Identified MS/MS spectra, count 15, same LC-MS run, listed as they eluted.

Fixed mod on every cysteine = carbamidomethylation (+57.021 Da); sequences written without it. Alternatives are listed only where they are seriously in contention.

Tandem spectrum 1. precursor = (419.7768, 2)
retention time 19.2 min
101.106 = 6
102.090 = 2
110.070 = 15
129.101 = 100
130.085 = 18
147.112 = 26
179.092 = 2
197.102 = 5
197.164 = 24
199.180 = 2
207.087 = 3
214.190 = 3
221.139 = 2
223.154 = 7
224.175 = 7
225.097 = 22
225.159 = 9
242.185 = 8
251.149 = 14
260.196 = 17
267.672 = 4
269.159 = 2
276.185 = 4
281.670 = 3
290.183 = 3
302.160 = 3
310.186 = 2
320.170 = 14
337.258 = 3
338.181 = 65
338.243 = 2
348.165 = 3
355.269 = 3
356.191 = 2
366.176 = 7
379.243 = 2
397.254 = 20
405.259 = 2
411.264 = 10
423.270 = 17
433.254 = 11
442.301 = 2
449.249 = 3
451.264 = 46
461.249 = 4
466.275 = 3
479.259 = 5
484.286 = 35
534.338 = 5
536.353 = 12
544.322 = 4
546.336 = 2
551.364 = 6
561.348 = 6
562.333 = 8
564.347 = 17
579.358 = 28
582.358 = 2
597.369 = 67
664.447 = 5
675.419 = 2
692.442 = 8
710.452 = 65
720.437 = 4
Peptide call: KLISHIK
Confidence: 99%
Taxon: Flavobacterium johnsoniae
Ion assignments: a1+ = 101.11; imm H = 110.07; y1-H2O+ = 129.10; y1-NH3+ = 130.09; y1+ = 147.11; internal SH-CO = 197.10; internal SH-H2O = 207.09; a2+ = 214.19; internal HI-CO = 223.15; b2-H2O+ = 224.18; internal SH = 225.10; b2-NH3+ = 225.16; b2+ = 242.19; internal HI = 251.15; y2+ = 260.20; b5-NH3++ = 281.67; b5++ = 290.18; internal ISH-H2O = 320.17; b3-H2O+ = 337.26; internal ISH = 338.18; b3-NH3+ = 338.24; b3+ = 355.27; y3-H2O+ = 379.24; y3+ = 397.25; prec-NH3++ = 411.26; b4+ = 442.30; internal LISH = 451.26; y4-H2O+ = 466.28; y4+ = 484.29; a5+ = 551.36; b5-H2O+ = 561.35; b5-NH3+ = 562.33; b5+ = 579.36; y5+ = 597.37; a6+ = 664.45; b6-NH3+ = 675.42; b6+ = 692.44; y6+ = 710.45

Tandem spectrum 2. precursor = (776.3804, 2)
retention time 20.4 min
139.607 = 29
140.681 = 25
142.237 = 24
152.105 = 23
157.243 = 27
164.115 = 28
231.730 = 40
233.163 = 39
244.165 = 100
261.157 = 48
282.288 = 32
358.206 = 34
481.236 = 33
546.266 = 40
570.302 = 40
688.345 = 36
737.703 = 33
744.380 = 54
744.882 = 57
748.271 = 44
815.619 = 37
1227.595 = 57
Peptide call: IFAEHGM[+15.9949]TYKNPK
Confidence: 90%
Taxon: Flavobacterium johnsoniae
Ion assignments: a2+ = 233.16; y2+ = 244.17; b2+ = 261.16; y3+ = 358.21; y9++ = 546.27; prec-CH4SO++ = 744.38; prec-CH4SO++ isotope = 744.88

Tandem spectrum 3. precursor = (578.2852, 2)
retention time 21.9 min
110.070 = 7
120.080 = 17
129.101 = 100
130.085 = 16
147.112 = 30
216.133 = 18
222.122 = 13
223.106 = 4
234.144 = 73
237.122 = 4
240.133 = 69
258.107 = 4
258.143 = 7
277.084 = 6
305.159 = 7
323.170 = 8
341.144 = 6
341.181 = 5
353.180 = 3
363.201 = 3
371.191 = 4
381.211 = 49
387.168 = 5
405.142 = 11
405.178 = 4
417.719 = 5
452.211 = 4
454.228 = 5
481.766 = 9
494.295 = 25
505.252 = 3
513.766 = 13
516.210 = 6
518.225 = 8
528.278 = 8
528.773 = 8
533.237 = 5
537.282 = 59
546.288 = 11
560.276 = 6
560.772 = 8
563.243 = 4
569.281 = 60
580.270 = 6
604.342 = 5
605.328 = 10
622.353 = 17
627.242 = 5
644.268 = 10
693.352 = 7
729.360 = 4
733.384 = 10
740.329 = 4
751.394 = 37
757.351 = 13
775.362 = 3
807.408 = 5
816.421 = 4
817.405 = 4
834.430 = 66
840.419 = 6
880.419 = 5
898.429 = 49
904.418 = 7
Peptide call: EKM[+15.9949]EQLFSK
Confidence: 99%
Taxon: Flavobacterium johnsoniae
Ion assignments: imm F = 120.08; y1-H2O+ = 129.10; y1-NH3+ = 130.09; y1+ = 147.11; y2-H2O+ = 216.13; y2+ = 234.14; b2-H2O+ = 240.13; internal EQ = 258.11; b2+ = 258.14; internal M[+15.9949]E = 277.08; b3-CH4SO+ = 341.18; internal EQL-H2O = 353.18; y3-H2O+ = 363.20; internal EQL = 371.19; y3+ = 381.21; b3-H2O+ = 387.17; internal M[+15.9949]EQ = 405.14; b3+ = 405.18; y8-CH4SO++ = 481.77; y4+ = 494.30; y8-NH3++ = 505.25; y8++ = 513.77; b4-H2O+ = 516.21; internal M[+15.9949]EQL = 518.23; internal KM[+15.9949]EQ = 533.24; prec-CH4SO++ = 546.29; prec-H2O++ = 569.28; y5-H2O+ = 604.34; y5-NH3+ = 605.33; y5+ = 622.35; b5-H2O+ = 644.27; y6-H2O+ = 733.38; y6+ = 751.39; b6-H2O+ = 757.35; b6+ = 775.36; y7-CH4SO+ = 834.43; y7-H2O+ = 880.42; y7+ = 898.43; b7-H2O+ = 904.42

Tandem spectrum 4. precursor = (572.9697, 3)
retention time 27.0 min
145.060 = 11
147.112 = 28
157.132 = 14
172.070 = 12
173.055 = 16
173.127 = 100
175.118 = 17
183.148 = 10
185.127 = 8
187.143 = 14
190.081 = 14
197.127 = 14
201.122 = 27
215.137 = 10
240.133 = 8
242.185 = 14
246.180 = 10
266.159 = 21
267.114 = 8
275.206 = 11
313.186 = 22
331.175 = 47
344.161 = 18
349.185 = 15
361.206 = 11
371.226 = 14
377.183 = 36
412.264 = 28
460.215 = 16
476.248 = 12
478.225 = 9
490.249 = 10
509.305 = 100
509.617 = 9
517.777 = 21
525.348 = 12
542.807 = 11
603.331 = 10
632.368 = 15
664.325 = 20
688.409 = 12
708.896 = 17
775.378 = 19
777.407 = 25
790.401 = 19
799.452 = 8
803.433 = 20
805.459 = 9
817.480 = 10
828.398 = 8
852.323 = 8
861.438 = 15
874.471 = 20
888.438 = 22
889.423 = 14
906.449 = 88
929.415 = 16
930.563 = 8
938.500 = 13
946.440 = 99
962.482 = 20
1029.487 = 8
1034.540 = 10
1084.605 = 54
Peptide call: DGQGFKPLADYIHKK
Confidence: 99%
Taxon: Flavobacterium johnsoniae
Ion assignments: a2+ = 145.06; y1+ = 147.11; b2+ = 173.06; y2+ = 275.21; y3+ = 412.26; y4+ = 525.35; y9++ = 542.81; y5+ = 688.41; y12++ = 708.90; y6+ = 803.43; y7+ = 874.47; b10+ = 1029.49; y9+ = 1084.61
Probably co-isolated: SLGNGDLEDVK (2+), giving b2+ = 201.12; y2+ = 246.18; y3+ = 361.21; y4+ = 490.25; y5+ = 603.33; y7+ = 775.38; y8+ = 889.42; y9+ = 946.44

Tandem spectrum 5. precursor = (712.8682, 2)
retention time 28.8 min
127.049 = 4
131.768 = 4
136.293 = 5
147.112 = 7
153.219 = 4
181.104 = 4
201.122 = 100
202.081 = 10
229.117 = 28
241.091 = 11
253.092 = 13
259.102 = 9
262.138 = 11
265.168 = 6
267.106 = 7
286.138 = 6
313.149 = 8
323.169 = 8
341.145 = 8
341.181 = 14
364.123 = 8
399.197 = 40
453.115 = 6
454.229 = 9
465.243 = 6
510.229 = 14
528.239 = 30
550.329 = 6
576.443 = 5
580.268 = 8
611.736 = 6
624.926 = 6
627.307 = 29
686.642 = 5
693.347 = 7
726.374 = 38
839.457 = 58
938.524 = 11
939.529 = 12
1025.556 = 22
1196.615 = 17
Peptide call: DIGNSVIVVEHDK
Confidence: 99%
Taxon: Flavobacterium johnsoniae
Ion assignments: y1+ = 147.11; a2+ = 201.12; internal NS = 202.08; b2+ = 229.12; internal GNS-H2O = 241.09; internal HD = 253.09; internal GNS = 259.10; y2+ = 262.14; internal EH = 267.11; b3+ = 286.14; y3+ = 399.20; internal VVEH = 465.24; y4-H2O+ = 510.23; y4+ = 528.24; y5+ = 627.31; y6+ = 726.37; y7+ = 839.46; y8+ = 938.52; y8+ isotope = 939.53; y9+ = 1025.56; y11+ = 1196.62

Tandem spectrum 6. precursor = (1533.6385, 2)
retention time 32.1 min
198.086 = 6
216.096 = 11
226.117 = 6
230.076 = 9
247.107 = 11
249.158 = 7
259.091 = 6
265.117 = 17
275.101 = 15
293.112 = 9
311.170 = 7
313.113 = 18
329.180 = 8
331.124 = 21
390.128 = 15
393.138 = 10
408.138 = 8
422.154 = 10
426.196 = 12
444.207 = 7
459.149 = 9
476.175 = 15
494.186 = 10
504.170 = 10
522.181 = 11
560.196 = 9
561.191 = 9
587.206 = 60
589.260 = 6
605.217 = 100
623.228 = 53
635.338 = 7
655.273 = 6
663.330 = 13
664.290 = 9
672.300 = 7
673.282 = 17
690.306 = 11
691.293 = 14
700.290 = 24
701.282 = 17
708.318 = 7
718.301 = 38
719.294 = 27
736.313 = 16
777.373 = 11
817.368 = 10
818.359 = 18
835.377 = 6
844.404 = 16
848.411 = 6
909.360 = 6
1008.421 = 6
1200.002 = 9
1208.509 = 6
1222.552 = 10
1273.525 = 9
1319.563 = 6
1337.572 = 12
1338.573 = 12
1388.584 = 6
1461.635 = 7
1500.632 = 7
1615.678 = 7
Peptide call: EYDNTIVGSKDDYNEM[+15.9949]M[+15.9949]ANKEEYIY
Confidence: 90%
Taxon: Flavobacterium johnsoniae
Ion assignments: internal NT-H2O = 198.09; internal NT = 216.10; internal DN = 230.08; internal EE = 259.09; a2+ = 265.12; b2-H2O+ = 275.10; b2+ = 293.11; internal NTI-H2O = 311.17; internal DNT-H2O = 313.11; internal NTI = 329.18; internal DNT = 331.12; b3-H2O+ = 390.13; internal YDN = 393.14; b3+ = 408.14; internal EEY = 422.15; internal DNTI = 444.21; a4+ = 494.19; b4-H2O+ = 504.17; b4+ = 522.18; b5-H2O+ = 605.22; b5+ = 623.23; a6+ = 708.32; b6-H2O+ = 718.30; b6+ = 736.31; b7-H2O+ = 817.37; b7-NH3+ = 818.36; b7+ = 835.38; y6+ = 844.40; b11+ = 1222.55; b12-H2O+ = 1319.56; b12+ = 1337.57; b12+ isotope = 1338.57; b13+ = 1500.63

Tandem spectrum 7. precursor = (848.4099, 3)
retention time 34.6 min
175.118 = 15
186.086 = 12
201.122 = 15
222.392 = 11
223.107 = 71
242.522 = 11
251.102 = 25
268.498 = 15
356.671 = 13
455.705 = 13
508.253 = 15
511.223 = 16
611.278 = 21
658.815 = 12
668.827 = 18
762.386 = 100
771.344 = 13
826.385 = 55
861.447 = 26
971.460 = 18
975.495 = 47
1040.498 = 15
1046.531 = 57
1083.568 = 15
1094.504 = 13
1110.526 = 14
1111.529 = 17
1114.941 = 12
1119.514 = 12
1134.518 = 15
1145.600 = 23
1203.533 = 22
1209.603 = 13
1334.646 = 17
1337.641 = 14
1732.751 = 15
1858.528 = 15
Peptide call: SYFKDHDQISIVANVGNFSM[+15.9949]VR
Confidence: 90%
Taxon: Flavobacterium johnsoniae
Ion assignments: y1+ = 175.12; a2+ = 223.11; b2+ = 251.10; y4+ = 508.25; b8++ = 511.22; b10++ = 611.28; b11-H2O++ = 658.82; y7-CH4SO+ = 762.39; y7+ = 826.39; y9-CH4SO+ = 975.50; y10-CH4SO+ = 1046.53; y10+ = 1110.53; y10+ isotope = 1111.53; b9+ = 1134.52; y11-CH4SO+ = 1145.60; b10-H2O+ = 1203.53; y11+ = 1209.60

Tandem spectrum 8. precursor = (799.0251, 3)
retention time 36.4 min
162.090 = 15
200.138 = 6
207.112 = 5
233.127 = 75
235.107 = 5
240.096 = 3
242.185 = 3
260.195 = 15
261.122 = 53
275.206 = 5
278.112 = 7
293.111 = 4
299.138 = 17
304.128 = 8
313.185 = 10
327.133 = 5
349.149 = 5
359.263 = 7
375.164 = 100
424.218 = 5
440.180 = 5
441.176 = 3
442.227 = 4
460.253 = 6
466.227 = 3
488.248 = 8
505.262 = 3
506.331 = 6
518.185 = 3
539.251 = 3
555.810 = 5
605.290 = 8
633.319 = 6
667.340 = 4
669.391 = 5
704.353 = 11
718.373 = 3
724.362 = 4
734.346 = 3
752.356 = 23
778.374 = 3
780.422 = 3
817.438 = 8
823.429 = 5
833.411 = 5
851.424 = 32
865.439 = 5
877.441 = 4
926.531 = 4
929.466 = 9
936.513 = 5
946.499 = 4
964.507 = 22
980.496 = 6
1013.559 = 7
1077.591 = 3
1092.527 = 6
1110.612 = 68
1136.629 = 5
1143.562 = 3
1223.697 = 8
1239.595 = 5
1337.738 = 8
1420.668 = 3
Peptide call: YYEQYDIYNYYLAGADDKK
Confidence: 90%
Taxon: Flavobacterium johnsoniae
Ion assignments: y2+ = 275.21; a2+ = 299.14; b2+ = 327.13; y4+ = 505.26; y6+ = 633.32; y7+ = 704.35; y8+ = 817.44; y9+ = 980.50; y10+ = 1143.56; y11-H2O+ = 1239.60; y12+ = 1420.67

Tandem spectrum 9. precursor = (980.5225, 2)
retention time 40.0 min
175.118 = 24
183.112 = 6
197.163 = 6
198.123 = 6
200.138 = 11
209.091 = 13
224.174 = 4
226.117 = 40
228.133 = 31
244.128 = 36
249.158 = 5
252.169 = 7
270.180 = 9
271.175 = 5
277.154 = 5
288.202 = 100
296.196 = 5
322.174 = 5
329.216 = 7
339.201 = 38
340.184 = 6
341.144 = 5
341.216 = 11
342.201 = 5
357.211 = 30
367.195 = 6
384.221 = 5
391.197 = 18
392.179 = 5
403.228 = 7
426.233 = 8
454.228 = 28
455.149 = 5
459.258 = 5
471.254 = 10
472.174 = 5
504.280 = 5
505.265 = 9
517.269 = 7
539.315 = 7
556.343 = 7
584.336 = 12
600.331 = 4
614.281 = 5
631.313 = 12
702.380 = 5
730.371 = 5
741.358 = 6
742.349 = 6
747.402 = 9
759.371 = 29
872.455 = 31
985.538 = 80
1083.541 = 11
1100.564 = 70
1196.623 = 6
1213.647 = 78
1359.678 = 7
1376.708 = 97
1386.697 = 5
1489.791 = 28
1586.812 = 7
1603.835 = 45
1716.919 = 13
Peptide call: DKINLYIDLIQNNDIR
Confidence: 99%
Taxon: Flavobacterium johnsoniae
Ion assignments: y1+ = 175.12; internal IN-CO = 200.14; b2-H2O+ = 226.12; internal IN = 228.13; b2+ = 244.13; internal LY-CO = 249.16; y2-NH3+ = 271.18; internal LY = 277.15; y2+ = 288.20; a3+ = 329.22; b3-H2O+ = 339.20; b3-NH3+ = 340.18; internal INL = 341.22; internal IDL = 342.20; b3+ = 357.21; internal NLY = 391.20; internal YID = 392.18; y3+ = 403.23; b4-NH3+ = 454.23; b4+ = 471.25; internal QNND = 472.17; internal INLY = 504.28; internal LYID = 505.27; y4+ = 517.27; a5+ = 556.34; b5+ = 584.34; y5-NH3+ = 614.28; y5+ = 631.31; b6-NH3+ = 730.37; y6-H2O+ = 741.36; y6-NH3+ = 742.35; b6+ = 747.40; y6+ = 759.37; y7+ = 872.46; y8+ = 985.54; y9-NH3+ = 1083.54; y9+ = 1100.56; y10-NH3+ = 1196.62; y10+ = 1213.65; y11-NH3+ = 1359.68; y11+ = 1376.71; y12+ = 1489.79; y13-NH3+ = 1586.81; y13+ = 1603.84; y14+ = 1716.92

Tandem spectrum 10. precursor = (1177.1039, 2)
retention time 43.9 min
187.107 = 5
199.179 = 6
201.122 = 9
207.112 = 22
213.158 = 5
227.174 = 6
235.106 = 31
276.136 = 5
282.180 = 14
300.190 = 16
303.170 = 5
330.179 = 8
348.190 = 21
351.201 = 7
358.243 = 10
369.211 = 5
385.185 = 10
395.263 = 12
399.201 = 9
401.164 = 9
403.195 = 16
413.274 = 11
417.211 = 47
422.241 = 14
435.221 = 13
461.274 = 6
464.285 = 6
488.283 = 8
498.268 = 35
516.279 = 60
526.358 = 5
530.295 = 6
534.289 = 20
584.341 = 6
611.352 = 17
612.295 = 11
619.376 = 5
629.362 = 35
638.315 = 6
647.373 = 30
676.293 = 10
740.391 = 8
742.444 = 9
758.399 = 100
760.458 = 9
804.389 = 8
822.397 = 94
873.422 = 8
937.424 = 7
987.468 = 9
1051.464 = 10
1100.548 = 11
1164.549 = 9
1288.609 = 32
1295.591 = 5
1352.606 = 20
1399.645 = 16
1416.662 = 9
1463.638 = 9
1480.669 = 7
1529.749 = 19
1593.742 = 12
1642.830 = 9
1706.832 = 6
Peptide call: SFISVLILQGMINDPSTDM[+15.9949]KK
Confidence: 99%
Taxon: Flavobacterium johnsoniae
Ion assignments: internal SV = 187.11; internal LI-CO = 199.18; internal IS = 201.12; a2+ = 207.11; internal VL = 213.16; internal LI = 227.17; b2+ = 235.11; internal M[+15.9949]K = 276.14; internal ISV-H2O = 282.18; internal ISV = 300.19; b3-H2O+ = 330.18; b3+ = 348.19; y3-CH4SO+ = 358.24; internal DPST = 401.16; internal ISVL = 413.27; b4-H2O+ = 417.21; y3+ = 422.24; b4+ = 435.22; b5-H2O+ = 516.28; b5+ = 534.29; a6+ = 619.38; b6-H2O+ = 629.36; y5+ = 638.32; b6+ = 647.37; internal PSTDM[+15.9949]K = 676.29; b7-H2O+ = 742.44; y7-CH4SO+ = 758.40; b7+ = 760.46; y7-H2O+ = 804.39; y7+ = 822.40; y8-CH4SO+ = 873.42; y8+ = 937.42; y9-CH4SO+ = 987.47; y9+ = 1051.46; y10-CH4SO+ = 1100.55; y10+ = 1164.55; y12-CH4SO+ = 1288.61; y11+ = 1295.59; y12+ = 1352.61; y13-CH4SO+ = 1416.66; y13-NH3+ = 1463.64; y13+ = 1480.67; y14-CH4SO+ = 1529.75; y14+ = 1593.74; y15-CH4SO+ = 1642.83; y15+ = 1706.83

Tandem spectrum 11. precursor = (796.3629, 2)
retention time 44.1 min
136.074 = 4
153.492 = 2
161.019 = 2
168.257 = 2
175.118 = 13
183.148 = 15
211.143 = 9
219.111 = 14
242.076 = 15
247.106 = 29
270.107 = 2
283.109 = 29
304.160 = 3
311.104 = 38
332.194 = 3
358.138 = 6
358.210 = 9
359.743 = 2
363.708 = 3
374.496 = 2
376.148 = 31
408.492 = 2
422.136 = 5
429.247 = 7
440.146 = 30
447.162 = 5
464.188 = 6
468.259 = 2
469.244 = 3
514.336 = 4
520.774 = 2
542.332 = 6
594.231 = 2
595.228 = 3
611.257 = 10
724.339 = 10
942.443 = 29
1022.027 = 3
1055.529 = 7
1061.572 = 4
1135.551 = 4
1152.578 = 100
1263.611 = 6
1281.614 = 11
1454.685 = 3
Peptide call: M[+15.9949]YEPIFALFCER
Confidence: 99%
Taxon: Flavobacterium johnsoniae
Ion assignments: imm Y = 136.07; y1+ = 175.12; internal PI-CO = 183.15; internal PI = 211.14; internal FA = 219.11; b2-CH4SO+ = 247.11; a2+ = 283.11; y2+ = 304.16; b2+ = 311.10; internal IFA = 332.19; internal PIF = 358.21; b3-CH4SO+ = 376.15; b3-H2O+ = 422.14; internal PIFA = 429.25; b3+ = 440.15; y3-NH3+ = 447.16; y3+ = 464.19; internal PIFAL = 542.33; y4-NH3+ = 594.23; y4+ = 611.26; y5+ = 724.34; y7+ = 942.44; y8+ = 1055.53; y9-NH3+ = 1135.55; y9+ = 1152.58; y10-H2O+ = 1263.61; y10+ = 1281.61

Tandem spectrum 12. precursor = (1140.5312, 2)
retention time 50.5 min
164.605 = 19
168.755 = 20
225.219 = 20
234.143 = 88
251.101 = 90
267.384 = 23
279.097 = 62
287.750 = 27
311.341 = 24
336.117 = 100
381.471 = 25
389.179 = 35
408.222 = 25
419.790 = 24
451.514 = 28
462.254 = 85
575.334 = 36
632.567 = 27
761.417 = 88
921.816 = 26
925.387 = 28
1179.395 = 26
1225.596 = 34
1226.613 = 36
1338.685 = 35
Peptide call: DYGYSVEQISDYVWILDSK
Confidence: 90%
Taxon: Flavobacterium johnsoniae
Ion assignments: y2+ = 234.14; a2+ = 251.10; b2+ = 279.10; b3+ = 336.12; y4+ = 462.25; y5+ = 575.33; y6+ = 761.42; y10+ = 1225.60; y11+ = 1338.69

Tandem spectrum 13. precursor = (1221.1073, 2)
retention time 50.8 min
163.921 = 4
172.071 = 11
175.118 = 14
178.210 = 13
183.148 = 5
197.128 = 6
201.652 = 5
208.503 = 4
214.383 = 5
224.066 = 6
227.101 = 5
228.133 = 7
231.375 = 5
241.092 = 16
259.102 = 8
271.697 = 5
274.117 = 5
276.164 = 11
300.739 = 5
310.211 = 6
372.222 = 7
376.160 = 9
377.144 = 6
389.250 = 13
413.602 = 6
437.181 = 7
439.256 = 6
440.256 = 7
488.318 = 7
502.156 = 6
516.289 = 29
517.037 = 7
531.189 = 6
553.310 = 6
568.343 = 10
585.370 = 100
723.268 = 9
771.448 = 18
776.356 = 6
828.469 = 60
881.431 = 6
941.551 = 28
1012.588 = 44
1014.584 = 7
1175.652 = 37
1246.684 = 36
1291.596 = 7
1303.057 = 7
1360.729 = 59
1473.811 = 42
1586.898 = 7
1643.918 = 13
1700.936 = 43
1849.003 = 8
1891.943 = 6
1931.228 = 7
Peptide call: NGSYDGFGGLLNAYALGWPVITR
Confidence: 99%
Taxon: Flavobacterium johnsoniae
Ion assignments: b2+ = 172.07; y1+ = 175.12; internal PV = 197.13; internal LN = 228.13; b3-H2O+ = 241.09; b3+ = 259.10; y2+ = 276.16; internal PVI = 310.21; y3-NH3+ = 372.22; internal DGFG = 377.14; y3+ = 389.25; y4+ = 488.32; y5-NH3+ = 568.34; y5+ = 585.37; b7-H2O+ = 723.27; y6+ = 771.45; y7+ = 828.47; y8+ = 941.55; y9+ = 1012.59; y10+ = 1175.65; y11+ = 1246.68; y12+ = 1360.73; y13+ = 1473.81; y14+ = 1586.90; y15+ = 1643.92; y16+ = 1700.94

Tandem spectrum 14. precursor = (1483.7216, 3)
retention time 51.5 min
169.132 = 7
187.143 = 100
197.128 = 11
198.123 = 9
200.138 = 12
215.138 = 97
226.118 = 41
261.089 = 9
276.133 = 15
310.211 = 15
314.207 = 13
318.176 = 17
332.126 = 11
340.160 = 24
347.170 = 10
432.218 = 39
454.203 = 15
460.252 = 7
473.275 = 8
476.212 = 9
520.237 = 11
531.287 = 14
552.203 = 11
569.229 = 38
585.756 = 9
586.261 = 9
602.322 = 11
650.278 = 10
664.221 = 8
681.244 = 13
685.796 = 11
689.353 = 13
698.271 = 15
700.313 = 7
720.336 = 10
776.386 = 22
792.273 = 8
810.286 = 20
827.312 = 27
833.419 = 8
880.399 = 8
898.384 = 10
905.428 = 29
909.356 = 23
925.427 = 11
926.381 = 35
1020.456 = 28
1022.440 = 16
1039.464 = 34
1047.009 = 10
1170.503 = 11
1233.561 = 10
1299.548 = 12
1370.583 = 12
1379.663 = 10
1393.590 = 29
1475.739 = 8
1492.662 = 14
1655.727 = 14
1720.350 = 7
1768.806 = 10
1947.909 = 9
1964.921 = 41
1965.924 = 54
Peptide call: TIVPQNNDEEVLMEAFQLITAKPVLYVCNVDESSAVNGNK
Confidence: 90%
Taxon: Flavobacterium johnsoniae
Ion assignments: a2+ = 187.14; b2-H2O+ = 197.13; internal PQ-CO = 198.12; internal AK = 200.14; b2+ = 215.14; internal PQ = 226.12; internal ME = 261.09; internal FQ = 276.13; internal IVP = 310.21; b3+ = 314.21; y3+ = 318.18; internal MEA = 332.13; internal PQN = 340.16; internal AFQ = 347.17; y4+ = 432.22; internal PQNN = 454.20; internal AFQL = 460.25; internal PVLY = 473.28; internal EAFQ = 476.21; y5+ = 531.29; internal PQNND = 569.23; y6+ = 602.32; y7+ = 689.35; internal PQNNDE = 698.27; y8+ = 776.39; y9+ = 905.43; y17-H2O++ = 925.43; y10+ = 1020.46; y19++ = 1047.01; y12+ = 1233.56; y13+ = 1393.59; y14+ = 1492.66; y15+ = 1655.73; y16+ = 1768.81; y18-NH3+ = 1947.91; y18+ = 1964.92; y18+ isotope = 1965.92

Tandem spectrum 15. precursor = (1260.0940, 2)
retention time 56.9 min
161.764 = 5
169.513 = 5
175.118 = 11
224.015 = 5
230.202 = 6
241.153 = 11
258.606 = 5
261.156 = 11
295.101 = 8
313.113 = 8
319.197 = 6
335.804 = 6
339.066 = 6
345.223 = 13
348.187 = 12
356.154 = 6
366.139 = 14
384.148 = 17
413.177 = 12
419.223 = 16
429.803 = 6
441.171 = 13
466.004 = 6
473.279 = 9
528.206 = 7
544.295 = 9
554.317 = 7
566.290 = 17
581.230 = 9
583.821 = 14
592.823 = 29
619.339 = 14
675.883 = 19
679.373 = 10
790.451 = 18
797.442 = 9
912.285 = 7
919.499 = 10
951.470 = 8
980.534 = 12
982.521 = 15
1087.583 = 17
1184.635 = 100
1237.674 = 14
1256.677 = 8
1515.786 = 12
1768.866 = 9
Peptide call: [-17.0265]-QNSAGSASDGELYYITSLLFASNK
Confidence: 90%
Taxon: Flavobacterium johnsoniae
Ion assignments: y2+ = 261.16; b3-H2O+ = 295.10; b3+ = 313.11; y3+ = 348.19; a4+ = 356.15; b4-H2O+ = 366.14; b4+ = 384.15; a5+ = 413.18; y4+ = 419.22; b5+ = 441.17; b6+ = 528.21; y5+ = 566.29; b7-H2O+ = 581.23; y6+ = 679.37; y9+ = 980.53; y11+ = 1256.68; y13-NH3+ = 1515.79

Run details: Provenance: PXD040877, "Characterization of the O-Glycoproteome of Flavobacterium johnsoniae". Taxonomy: Flavobacterium johnsoniae UW101. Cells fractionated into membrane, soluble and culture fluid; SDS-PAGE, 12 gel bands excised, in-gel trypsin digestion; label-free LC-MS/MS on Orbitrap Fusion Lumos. Experimental condition: strain: UW101; material: soluble fraction; extract: SDS-PAGE gel bands, trypsin digest. The proteins underwent trypsin digestion. These spectra were measured on Orbitrap Fusion Lumos.